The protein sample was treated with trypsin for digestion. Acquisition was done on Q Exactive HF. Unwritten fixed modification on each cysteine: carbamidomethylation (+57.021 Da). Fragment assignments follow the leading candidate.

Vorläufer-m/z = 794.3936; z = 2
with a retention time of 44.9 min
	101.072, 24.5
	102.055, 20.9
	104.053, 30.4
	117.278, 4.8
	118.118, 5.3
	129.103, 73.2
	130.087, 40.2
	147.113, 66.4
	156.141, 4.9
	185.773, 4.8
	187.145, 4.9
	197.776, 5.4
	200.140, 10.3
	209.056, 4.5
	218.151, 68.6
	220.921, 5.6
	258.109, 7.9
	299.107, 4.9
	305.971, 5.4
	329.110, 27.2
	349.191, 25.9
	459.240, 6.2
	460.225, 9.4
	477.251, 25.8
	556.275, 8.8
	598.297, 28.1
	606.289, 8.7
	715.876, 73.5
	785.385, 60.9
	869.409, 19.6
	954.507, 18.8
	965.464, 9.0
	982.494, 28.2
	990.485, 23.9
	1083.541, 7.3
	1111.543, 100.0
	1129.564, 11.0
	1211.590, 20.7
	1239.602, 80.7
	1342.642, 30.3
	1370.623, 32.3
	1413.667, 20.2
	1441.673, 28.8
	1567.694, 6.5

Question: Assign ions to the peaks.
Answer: 1111.543 = b10, 1239.602 = b11, 715.876 = y13++, 129.103 = y1-H2O, 218.151 = y2, 147.113 = y1, 785.385 = precursor-H2O++, 130.087 = y1-NH3, 1370.623 = b12, 104.053 = imm M, 1342.642 = a12, 1441.673 = b13, 982.494 = b9, 598.297 = b5, 329.110 = b3, 349.191 = y3, 477.251 = y4, 101.072 = imm Q, 990.485 = y9, 102.055 = imm E, 869.409 = b8, 954.507 = a9, 1129.564 = y10-NH3, 200.140 = y2-H2O, 460.225 = y4-NH3, 965.464 = b9-NH3, 556.275 = b10++, 606.289 = y5, 258.109 = EQ internal, 1083.541 = a10, 459.240 = y4-H2O

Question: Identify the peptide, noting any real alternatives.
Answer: [Acetyl]-DNGIRPSSLEQMAK
Confidence: 90%
Also possible: none

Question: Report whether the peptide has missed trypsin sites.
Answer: None were missed.